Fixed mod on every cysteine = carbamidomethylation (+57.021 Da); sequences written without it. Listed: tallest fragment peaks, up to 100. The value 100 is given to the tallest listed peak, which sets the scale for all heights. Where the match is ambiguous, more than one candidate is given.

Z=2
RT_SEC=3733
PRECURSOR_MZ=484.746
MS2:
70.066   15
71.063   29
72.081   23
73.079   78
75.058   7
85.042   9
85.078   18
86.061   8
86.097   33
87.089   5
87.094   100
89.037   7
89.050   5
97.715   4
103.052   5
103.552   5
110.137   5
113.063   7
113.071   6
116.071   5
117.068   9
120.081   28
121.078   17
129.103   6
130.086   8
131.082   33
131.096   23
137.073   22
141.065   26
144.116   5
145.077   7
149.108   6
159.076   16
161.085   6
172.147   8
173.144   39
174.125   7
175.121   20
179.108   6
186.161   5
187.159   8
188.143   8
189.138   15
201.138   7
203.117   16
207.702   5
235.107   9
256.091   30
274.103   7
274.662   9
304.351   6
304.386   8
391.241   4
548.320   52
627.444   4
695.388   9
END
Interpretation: GTDFPYIR - 90%
Formula: C45H65N11O13
Theoretical neutral mass: 967.4763 Da
Bonds covered: 4 of 7
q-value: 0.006
Organism: Anopheles gambiae
Observed mass: 967.477 Da
Order taken from the database: G1-T2, P5-I7
Annotation:
175.121: y1
548.320: y4
274.662: y4++
695.388: y5
159.076: b2
274.103: b3
141.065: b2-H2O
256.091: b3-H2O
131.082: a2
70.066: Imm-P
86.097: Imm-L/I
120.081: Imm-F

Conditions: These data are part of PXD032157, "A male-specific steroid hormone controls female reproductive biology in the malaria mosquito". The sample was obtained from Anopheles gambiae str. PEST. The study asks which steroid hormones control female post-mating biology in Anopheles gambiae and identifies a male-specific ecdysteroid (3D20E) and its activating phosphatase. For proteomics, 15N-labelled virgin females were mated to unlabelled males, and female atria were collected at 3, 12 and 24 hours post-mating, alongside virgin atria and virgin male accessory glands, to identify male ejaculate proteins. Soluble (supernatant) and insoluble (pellet) fractions were analysed separately. Digestion protease: trypsin. Instrument: Q Exactive HF, HCD.